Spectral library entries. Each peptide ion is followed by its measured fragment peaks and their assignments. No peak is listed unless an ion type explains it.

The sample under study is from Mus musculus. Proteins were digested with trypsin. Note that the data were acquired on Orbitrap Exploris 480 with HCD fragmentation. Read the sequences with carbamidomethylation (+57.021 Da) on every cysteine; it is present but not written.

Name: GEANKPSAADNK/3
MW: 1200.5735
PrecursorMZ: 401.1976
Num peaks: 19
129.102 100 y(1)-H2O+
130.087 9 y(1)-NH3+
147.113 12 y(1)+
159.076 56 a(2)+
169.061 4 b(2)-H2O+
187.071 31 b(2)+
243.145 8 y(2)-H2O+
244.129 6 y(2)-NH3+
261.156 27 y(2)+
376.183 9 y(3)+
442.193 15 PSAAD internal
447.219 11 y(4)+
508.259 4 y(10)++
518.255 5 y(5)+
605.287 11 y(6)+
656.337 4 a(7)+
684.330 6 b(7)+
702.342 60 y(7)+
830.435 4 y(8)+
P(correct): 99%